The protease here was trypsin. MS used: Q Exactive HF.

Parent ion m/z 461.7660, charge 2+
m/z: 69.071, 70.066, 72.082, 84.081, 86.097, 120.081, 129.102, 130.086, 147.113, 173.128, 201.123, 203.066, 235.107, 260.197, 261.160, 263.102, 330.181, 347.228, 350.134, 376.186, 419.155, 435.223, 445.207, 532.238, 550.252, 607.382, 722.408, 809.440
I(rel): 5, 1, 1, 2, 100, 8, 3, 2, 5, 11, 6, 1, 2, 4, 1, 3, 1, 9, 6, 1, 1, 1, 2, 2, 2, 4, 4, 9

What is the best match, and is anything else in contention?
ISDFLSLK [99%]

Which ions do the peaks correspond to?
84.081,imm(K-NH3)
86.097,imm(L/I)
120.081,imm(F)
129.102,y1-H2O
130.086,y1-NH3
147.113,y1
173.128,a2
201.123,b2
203.066,internal-SD
235.107,internal-DF-CO
260.197,y2
261.160,internal-FL
263.102,internal-DF
347.228,y3
350.134,internal-SDF
376.186,internal-DFL
445.207,b4-H2O
607.382,y5
722.408,y6
809.440,y7